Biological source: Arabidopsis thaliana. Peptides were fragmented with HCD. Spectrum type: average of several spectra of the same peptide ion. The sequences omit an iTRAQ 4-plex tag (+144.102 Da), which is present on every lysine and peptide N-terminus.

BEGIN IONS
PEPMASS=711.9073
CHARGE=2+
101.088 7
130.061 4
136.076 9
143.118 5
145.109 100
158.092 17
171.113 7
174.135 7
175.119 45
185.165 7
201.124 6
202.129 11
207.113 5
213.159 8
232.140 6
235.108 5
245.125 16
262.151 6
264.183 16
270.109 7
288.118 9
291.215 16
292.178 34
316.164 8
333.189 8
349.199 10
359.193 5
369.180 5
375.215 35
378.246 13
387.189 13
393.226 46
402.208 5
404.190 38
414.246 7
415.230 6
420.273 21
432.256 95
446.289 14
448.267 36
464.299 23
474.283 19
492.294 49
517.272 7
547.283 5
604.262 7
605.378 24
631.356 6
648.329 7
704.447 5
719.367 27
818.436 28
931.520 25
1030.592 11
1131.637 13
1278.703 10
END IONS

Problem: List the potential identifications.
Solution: FTVLVATDVASR
Probability: 99%

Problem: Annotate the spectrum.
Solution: 175.119: y1+; 262.151: y2+; 333.189: y3+; 432.256: y4+; 547.283: y5+; 648.329: y6+; 719.367: y7+; 818.436: y8+; 931.520: y9+; 1030.592: y10+; 1131.637: y11+; 292.178: b1+; 393.226: b2+; 492.294: b3+; 605.378: b4+; 704.447: b5+; 158.092: y1-NH3+; 245.125: y2-NH3+; 316.164: y3-NH3+; 414.246: y4-H2O+; 415.230: y4-NH3+; 375.215: b2-H2O+; 474.283: b3-H2O+; 264.183: a1+; 464.299: a3+; 143.118: VA-CO internal; 171.113: VA internal; 185.165: VL-CO internal; 201.124: TV internal; 213.159: VL internal; 270.109: ATD-H2O internal; 288.118: ATD internal; 387.189: VATD internal; 145.109: tag ion

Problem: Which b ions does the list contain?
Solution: b1, b2, b3, b4 and b5.